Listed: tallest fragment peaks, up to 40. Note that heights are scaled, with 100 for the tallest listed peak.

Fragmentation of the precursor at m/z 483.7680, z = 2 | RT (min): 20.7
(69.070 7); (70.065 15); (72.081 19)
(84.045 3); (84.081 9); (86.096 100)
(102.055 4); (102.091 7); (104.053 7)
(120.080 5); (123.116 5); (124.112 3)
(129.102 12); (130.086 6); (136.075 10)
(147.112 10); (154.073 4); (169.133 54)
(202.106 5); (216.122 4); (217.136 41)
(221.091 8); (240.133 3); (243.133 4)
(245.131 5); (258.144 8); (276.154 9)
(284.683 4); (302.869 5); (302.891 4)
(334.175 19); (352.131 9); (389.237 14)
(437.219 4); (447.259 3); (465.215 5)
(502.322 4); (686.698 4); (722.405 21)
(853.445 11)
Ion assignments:
84.045	Imm-E-H2O
84.081	Imm-K-NH3
86.096	Imm-L/I
102.055	Imm-E
104.053	Imm-M
129.102	y1-H2O+
130.086	y1-NH3+
136.075	Imm-Y
147.112	y1+
217.136	a2+
221.091	int(GY)
243.133	int(IE)
245.131	b2+
258.144	y2-H2O+
276.154	y2+
334.175	int(GYI)
352.131	int(MGY)
389.237	y3+
437.219	a4+
447.259	int(GYII)
465.215	b4+
502.322	y4+
722.405	y6+
853.445	y7+
Putative peptide: IMGYIIEK 99%
Modified residues: none
Formula: C45H75N9O12S
Monoisotopic mass: 965.5256 Da
Matched intensity: 69%
Cleavages seen: 6 of 7
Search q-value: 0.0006
Protein's organism: Mus musculus
Order not shown by the fragments: G3-Y4

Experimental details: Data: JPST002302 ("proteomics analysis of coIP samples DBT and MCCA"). Origin (species): Mus musculus. Sample conditions: genotype: wild type; treatment: anti-DBT antibody pull-down. enzyme=trypsin. Instrument: Q Exactive, HCD.